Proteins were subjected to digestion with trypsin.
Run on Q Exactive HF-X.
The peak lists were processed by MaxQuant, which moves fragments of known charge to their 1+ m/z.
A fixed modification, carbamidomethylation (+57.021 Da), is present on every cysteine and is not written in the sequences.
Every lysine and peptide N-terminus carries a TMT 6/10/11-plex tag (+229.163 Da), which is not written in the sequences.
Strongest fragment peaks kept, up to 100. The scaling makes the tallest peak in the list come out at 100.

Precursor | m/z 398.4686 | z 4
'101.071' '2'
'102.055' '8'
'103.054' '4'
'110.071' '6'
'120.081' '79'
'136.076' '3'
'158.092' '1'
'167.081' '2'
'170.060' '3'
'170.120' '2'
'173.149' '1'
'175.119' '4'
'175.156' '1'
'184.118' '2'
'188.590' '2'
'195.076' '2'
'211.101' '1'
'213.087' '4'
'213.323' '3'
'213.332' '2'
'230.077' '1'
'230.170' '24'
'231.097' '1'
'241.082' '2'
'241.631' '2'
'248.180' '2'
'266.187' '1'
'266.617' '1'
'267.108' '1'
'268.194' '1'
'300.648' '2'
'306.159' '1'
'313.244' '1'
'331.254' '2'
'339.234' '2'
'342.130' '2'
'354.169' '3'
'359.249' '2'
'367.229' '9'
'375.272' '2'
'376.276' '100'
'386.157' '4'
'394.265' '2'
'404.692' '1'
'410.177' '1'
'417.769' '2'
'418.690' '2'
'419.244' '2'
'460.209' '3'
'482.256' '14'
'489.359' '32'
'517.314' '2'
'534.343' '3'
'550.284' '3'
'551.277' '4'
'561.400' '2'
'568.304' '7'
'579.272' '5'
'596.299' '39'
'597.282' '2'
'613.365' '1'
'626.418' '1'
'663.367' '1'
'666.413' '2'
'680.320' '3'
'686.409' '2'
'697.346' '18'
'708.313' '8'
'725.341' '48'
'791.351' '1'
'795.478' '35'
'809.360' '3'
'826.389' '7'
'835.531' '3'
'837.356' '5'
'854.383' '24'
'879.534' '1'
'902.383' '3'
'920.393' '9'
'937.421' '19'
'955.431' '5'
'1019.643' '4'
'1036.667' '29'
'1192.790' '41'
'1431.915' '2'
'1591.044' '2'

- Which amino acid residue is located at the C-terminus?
  K, lysine.

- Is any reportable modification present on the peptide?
  Nope.

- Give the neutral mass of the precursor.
  1589.845 Da, which is the difference m/z − 1.00728 multiplied by 4.

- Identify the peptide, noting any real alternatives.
  HDNEETFLK (confidence 99%)

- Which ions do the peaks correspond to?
  y1 (376.276), y2 (489.359), b1 (367.229), b1 2+ (184.118), b2 (482.256), b2 2+ (241.631), b3 (596.299), b4 (725.341), b5 (854.383), b6 (955.431), y1-NH3 (359.249), b3-NH3 (579.272), b4-NH3 (708.313), b4-H2O 2+ (354.169), b5-NH3 (837.356), b5-H2O 2+ (418.690), b6-H2O (937.421), a1 (339.234), a3 (568.304), a4 (697.346), a5 (826.389), int. ET-H2O (213.087), int. DN (230.077), int. ET (231.097), imm. E (102.055), imm. H (110.071), imm. F (120.081), cleaved tag (230.170)

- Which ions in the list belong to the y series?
  y1 and y2.